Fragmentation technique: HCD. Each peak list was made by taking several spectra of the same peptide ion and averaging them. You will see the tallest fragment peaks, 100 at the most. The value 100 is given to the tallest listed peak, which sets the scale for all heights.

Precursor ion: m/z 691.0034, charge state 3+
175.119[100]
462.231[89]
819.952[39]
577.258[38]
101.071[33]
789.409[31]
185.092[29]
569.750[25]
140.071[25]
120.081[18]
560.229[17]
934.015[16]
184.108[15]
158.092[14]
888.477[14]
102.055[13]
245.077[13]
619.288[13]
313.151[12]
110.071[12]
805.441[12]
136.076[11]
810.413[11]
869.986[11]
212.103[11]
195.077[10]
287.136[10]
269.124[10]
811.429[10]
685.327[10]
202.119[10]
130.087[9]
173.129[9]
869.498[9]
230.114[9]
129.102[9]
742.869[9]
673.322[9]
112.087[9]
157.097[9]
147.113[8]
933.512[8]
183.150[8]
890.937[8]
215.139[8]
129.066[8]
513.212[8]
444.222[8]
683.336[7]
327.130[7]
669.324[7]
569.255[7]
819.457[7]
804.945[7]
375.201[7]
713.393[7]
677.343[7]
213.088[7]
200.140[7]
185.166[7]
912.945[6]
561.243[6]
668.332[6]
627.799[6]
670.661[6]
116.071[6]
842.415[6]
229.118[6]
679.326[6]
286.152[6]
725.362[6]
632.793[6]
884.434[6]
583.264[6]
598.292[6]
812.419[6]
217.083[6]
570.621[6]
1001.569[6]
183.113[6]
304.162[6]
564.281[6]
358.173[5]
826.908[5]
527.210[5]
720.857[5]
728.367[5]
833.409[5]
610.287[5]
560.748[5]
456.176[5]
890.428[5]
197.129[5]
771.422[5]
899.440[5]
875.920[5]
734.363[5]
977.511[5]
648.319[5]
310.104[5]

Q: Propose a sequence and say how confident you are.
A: QTDELTGLSSLVVLDSAER, carrying a potassium ion in place of a proton (+37.956 Da) at an undetermined site
Probability: 99%

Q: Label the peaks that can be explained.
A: 175.119: y1; 304.162: y2; 375.201: y3; 462.231: y4; 577.258: y5; 789.409: y7; 888.477: y8; 1001.569: y9; 648.319: y18^3; 230.114: b2; 158.092: y1-17; 286.152: y2-18; 287.136: y2-17; 358.173: y3-17; 444.222: y4-18; 560.229: y5-17; 673.322: y6-17; 912.945: y17-17^2; 212.103: b2-18; 213.088: b2-17; 327.130: b3-18; 101.071: a1; 202.119: a2; 685.327: p-17^3; 197.129: internal-LT-18; 215.139: internal-LT; 217.083: internal-TD; 229.118: internal-LD; 102.055: imm E; 112.087: imm R-17